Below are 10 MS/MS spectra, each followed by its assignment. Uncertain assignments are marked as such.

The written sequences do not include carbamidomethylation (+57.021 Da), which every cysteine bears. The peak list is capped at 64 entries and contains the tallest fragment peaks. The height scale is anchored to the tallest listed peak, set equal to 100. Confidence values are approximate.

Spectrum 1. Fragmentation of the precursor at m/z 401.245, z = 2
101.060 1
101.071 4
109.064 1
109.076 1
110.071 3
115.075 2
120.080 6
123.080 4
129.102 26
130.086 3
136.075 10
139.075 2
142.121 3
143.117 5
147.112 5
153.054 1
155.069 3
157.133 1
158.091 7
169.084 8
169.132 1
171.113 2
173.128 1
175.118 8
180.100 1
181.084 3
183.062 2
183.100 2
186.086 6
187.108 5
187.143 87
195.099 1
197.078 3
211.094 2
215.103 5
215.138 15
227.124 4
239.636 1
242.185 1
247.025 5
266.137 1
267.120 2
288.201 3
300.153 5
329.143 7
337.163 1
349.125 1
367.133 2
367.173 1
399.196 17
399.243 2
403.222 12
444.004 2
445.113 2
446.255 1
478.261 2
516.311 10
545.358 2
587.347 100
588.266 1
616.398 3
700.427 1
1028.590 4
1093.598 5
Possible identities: {"TIADIIR": "likely, 70%"}
Peak assignments: {"y5": 587.347, "a2": 187.143, "b2": 215.138, "y4": 516.311, "y1": 175.118, "y1-NH3": 158.091, "int(IAD)": 300.153, "y2": 288.201, "y6": 700.427}

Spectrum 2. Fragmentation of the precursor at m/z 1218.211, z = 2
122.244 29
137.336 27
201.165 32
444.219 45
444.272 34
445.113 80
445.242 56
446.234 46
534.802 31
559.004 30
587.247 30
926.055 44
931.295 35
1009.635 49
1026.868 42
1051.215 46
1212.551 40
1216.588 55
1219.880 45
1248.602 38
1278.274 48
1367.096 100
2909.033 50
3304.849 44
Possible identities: no confident match

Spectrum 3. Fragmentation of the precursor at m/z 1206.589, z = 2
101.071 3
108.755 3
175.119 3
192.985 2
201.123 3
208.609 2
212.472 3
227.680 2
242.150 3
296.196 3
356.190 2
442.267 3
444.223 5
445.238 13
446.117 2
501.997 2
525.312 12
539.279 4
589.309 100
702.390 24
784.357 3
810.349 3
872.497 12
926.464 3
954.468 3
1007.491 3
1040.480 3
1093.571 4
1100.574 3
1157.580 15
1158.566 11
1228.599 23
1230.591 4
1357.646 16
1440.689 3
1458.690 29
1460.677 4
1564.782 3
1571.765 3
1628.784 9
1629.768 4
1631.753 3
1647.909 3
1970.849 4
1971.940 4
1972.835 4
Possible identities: unassigned

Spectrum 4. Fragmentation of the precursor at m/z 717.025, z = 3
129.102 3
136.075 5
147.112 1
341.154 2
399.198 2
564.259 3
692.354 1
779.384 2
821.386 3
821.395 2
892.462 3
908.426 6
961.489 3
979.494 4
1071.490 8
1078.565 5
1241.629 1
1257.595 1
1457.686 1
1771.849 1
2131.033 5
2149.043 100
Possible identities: unknown

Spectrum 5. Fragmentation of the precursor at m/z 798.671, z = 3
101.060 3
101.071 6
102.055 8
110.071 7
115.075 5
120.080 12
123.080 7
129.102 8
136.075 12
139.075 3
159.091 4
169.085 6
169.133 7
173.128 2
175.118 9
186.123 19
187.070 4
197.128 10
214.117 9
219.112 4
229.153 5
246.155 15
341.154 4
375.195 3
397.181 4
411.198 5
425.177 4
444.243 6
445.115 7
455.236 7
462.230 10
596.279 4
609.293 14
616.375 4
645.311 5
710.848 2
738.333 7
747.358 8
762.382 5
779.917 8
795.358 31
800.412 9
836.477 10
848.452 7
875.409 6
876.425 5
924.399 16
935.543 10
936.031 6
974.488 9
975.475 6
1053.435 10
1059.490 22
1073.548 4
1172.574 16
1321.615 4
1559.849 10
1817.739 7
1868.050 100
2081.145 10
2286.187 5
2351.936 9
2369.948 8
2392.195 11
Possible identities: {"TGFRDGLGGSEEMESMDEAGYR": "toss-up, 50%"}
Peak assignments: {"b11-H2O": 1059.490, "immonium F": 120.080, "immonium Y": 136.075, "y1": 175.118, "immonium E": 102.055, "y17": 1817.739, "b4-H2O": 444.243}

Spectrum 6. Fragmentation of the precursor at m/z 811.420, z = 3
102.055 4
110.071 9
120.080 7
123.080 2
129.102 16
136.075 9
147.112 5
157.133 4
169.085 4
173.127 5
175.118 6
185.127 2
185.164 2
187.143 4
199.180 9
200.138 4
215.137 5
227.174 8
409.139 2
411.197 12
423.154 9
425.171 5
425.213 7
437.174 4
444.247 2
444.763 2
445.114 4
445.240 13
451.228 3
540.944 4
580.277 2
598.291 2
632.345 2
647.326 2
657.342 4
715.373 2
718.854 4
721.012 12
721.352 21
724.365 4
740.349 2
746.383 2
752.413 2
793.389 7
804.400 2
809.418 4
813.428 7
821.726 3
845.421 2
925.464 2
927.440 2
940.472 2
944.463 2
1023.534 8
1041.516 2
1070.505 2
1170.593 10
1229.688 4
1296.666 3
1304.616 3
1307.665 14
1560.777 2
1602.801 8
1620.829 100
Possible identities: {"LNQVSRDQVLDNAAVQFCARK": "toss-up, 45%"}
Peak assignments: {"y1-H2O": 129.102, "y14-NH3": 1602.801, "b9-NH3": 1023.534, "immonium F": 120.080, "b7": 813.428, "y1": 147.112, "a2": 200.138, "y6": 809.418, "b13-NH3(2+)": 718.854, "y13(2+)": 746.383}

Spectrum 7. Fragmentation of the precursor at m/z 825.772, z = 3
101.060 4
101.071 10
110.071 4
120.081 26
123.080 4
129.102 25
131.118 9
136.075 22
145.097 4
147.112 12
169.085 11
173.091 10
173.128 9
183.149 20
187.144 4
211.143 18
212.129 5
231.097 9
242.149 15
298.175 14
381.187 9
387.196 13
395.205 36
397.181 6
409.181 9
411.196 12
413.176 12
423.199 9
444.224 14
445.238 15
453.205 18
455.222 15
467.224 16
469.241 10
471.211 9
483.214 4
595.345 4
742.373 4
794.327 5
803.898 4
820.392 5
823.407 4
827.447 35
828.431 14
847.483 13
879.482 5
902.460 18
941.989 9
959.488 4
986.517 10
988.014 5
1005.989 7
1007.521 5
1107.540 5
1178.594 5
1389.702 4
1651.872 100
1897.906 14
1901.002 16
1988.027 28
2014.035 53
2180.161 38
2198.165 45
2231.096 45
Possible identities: no peptide assigned

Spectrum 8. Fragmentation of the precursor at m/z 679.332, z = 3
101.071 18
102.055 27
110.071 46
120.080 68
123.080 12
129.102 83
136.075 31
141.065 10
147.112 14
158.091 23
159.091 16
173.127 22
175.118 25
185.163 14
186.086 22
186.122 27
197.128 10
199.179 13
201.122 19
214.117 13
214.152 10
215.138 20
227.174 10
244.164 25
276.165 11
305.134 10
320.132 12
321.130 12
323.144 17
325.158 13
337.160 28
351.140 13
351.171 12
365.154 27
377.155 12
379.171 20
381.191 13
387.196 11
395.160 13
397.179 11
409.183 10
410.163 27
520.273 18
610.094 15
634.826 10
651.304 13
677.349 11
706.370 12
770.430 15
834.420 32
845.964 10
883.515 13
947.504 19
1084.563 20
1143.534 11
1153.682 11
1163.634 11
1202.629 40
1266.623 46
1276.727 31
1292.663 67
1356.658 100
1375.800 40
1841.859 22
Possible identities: no peptide assigned

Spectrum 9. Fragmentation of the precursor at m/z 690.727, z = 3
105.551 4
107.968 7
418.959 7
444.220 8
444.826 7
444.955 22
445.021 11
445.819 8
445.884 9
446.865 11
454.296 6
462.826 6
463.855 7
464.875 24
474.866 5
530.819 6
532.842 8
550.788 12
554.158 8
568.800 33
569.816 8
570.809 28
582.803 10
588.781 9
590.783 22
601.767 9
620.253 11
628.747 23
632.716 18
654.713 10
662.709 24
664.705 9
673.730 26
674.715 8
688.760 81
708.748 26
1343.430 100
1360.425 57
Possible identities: no peptide assigned

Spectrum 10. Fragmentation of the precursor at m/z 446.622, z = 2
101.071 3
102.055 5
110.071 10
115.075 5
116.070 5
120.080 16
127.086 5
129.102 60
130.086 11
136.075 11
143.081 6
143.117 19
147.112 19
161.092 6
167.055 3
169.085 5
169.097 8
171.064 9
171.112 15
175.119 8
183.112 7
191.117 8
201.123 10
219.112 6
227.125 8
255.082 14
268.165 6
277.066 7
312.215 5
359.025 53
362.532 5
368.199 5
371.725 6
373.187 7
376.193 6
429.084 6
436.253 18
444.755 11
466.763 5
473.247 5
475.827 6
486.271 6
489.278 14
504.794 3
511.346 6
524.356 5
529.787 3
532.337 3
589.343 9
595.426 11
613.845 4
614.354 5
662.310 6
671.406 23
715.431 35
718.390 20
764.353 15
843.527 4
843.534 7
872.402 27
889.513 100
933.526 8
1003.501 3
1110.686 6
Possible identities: unidentified

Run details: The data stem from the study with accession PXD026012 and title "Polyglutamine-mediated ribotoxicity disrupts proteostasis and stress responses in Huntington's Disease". Organisms in this study: Homo sapiens and Mus musculus. The peptides come from proteins digested with trypsin. Fragment peaks have been charge-reduced to 1+ wherever their charge could be determined.